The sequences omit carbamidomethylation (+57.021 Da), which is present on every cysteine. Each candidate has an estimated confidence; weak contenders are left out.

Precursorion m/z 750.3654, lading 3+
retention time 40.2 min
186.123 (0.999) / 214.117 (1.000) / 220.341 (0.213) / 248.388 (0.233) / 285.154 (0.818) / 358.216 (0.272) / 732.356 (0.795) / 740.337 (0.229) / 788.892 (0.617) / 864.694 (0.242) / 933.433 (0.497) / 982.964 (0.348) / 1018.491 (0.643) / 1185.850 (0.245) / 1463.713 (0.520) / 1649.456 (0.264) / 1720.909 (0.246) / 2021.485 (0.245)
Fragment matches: 1463.713 -> y13, 732.356 -> y13 2+, 788.892 -> y14 2+, 933.433 -> y16 2+, 982.964 -> y17 2+, 1018.491 -> y18 2+, 214.117 -> b2, 285.154 -> b3, 186.123 -> a2
First choice: NVAVCELPAEHGDCQLAIPR - 0.90
Formula: C94H153N29O31S2
Calculated mass: 2248.0729 Da
Explained intensity: 74%
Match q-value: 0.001
Protein match: Papilin (mig-6, O76840)
Location: 1786-1805
Protein's organism: Caenorhabditis elegans
Precursor neutral mass: 2248.074 Da
Order taken from the database: N1-V2, C5-E6, P8-R20

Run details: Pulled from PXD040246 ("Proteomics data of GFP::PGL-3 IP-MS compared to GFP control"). In terms of species, the sample is from Caenorhabditis elegans. Conditions of this sample: material: embryos; treatment: heat stress (26 °C); extract: GFP-Trap immunoprecipitation. Proteolysis: trypsin. Spectra were recorded on Orbitrap Exploris 480 using HCD fragmentation.